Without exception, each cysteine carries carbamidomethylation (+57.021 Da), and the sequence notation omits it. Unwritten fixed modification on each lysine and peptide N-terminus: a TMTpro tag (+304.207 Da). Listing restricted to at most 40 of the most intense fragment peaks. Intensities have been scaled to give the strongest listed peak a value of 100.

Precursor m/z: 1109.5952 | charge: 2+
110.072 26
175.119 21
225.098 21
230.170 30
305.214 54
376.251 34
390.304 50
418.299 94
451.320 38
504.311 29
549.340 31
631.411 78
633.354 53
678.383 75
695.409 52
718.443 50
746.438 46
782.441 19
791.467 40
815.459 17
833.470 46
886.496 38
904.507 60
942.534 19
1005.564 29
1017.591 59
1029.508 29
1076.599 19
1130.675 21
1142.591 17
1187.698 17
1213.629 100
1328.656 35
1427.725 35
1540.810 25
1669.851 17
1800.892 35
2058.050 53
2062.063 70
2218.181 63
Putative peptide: IMEIVDAITTTAQSHQR
Reliability: very high
Calculated monoisotopic mass: 2217.1748 Da; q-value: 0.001; Protein: ATP-dependent 6-phosphofructokinase, muscle type (PFKM, P08237); Neutral mass: 2217.176 Da
Marked peaks: 110.072 imm(H), 175.119 y1+, 225.098 int(SH), 305.214 tag ion, 390.304 a1+, 418.299 b1+, 549.340 b2+, 678.383 b3+, 791.467 b4+, 1005.564 b6+, 1029.508 y9+, 1076.599 b7+, 1142.591 y10+, 1213.629 y11+, 1328.656 y12+, 1427.725 y13+, 1540.810 y14+, 1669.851 y15+, 1800.892 y16+, 2218.181 precursor+

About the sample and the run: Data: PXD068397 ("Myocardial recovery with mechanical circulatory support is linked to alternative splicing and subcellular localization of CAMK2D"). This one is from Homo sapiens. Digest: trypsin. Acquisition was done on Q Exactive HF-X. Fragment peaks have been charge-reduced to 1+ wherever their charge could be determined.